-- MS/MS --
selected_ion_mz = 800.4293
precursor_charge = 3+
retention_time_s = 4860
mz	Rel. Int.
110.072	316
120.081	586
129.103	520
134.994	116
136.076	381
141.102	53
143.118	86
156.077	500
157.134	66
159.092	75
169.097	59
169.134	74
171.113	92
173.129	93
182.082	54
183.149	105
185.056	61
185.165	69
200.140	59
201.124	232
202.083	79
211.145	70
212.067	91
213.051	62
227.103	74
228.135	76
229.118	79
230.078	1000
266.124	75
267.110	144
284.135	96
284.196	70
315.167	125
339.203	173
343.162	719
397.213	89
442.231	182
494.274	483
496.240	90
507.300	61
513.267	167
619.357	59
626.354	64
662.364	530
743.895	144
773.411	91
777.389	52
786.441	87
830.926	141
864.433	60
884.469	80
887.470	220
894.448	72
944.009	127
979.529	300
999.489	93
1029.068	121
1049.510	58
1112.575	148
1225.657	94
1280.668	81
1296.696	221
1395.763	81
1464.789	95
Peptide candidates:
  DNLVAILDINRLGQSDPAPLQH [secure, 99%]
Modified residues: none
Theoretical neutral mass: 2398.2605 Da
Bonds covered: 15 of 21
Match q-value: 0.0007
Source protein: Transketolase (TKT, P29401)
Location: 176-197
Protein's organism: Homo sapiens
Precursor neutral mass: 2398.266 Da
Stretches of unproven order: D1-N2, I9-R11, G13-Q14, P17-A18, P19-L20
Peak identities: {"230.078": "b2", "343.162": "b3", "662.364": "y6", "156.077": "y1", "494.274": "y4", "110.072": "imm H", "979.529": "y18++", "201.124": "int. LD-CO", "887.470": "y16++", "442.231": "b4", "339.203": "int. PLQ", "513.267": "b5", "267.110": "y2-NH3", "830.926": "y15++", "944.009": "y17++", "315.167": "a3", "1029.068": "y19++", "183.149": "int. PL-CO", "284.135": "y2", "171.113": "int. VA", "212.067": "b2-H2O", "773.411": "y14++", "496.240": "b5-NH3", "143.118": "int. VA-CO", "229.118": "int. LD", "202.083": "a2", "228.135": "int. NL", "266.124": "y2-H2O", "284.196": "int. LVA", "211.145": "int. PL", "626.354": "b6", "213.051": "b2-NH3", "864.433": "y8", "200.140": "int. NL-CO", "619.357": "b11++", "169.097": "int. PA", "1049.510": "y10", "141.102": "int. PA-CO", "777.389": "y7"}

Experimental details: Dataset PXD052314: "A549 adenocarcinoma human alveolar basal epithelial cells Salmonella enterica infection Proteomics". The study covers Escherichia coli and Homo sapiens. Recorded for this sample: strain: A549; material: cells. Digestion enzyme: none used. Which instrument and fragmentation? Orbitrap Exploris 480 and HCD.